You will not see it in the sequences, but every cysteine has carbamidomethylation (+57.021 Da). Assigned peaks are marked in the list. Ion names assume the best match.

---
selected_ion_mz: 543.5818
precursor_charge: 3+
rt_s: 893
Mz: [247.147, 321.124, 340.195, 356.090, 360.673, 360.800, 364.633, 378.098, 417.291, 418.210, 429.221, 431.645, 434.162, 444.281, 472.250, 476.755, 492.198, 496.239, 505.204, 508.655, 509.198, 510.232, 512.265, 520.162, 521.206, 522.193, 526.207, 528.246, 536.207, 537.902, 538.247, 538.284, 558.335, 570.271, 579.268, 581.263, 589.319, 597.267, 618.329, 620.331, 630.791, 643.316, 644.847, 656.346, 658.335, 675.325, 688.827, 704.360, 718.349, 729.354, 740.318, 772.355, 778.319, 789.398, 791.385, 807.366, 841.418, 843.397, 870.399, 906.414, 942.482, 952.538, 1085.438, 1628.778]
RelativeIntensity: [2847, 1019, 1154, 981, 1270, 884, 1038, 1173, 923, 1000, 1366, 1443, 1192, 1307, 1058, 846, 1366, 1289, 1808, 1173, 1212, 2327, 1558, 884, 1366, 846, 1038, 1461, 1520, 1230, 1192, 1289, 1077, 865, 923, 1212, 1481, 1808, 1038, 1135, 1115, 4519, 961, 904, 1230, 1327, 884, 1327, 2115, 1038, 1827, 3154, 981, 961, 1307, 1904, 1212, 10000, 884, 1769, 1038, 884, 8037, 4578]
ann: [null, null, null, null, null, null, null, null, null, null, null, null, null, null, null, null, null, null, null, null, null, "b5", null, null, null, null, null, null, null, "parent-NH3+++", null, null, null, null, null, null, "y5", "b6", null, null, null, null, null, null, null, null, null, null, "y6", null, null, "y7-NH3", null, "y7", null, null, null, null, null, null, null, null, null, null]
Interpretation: SHGDLSENAEYHAAK (0.90)
Modifications: none
Elemental formula: C68H101N21O26
Bond coverage: 5 of 14
Protein match: Transcription elongation factor GreA (greA, B8H1V7)
Organism: Caulobacter vibrioides
Neutral mass: 1627.724 Da

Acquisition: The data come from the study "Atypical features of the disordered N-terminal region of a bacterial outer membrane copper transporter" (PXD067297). The specimen is from Caulobacter vibrioides NA1000. Conditions of this sample: strain: NA1000; medium: PYE. Digestion: trypsin. The experiment used timsTOF Pro as its mass spectrometer.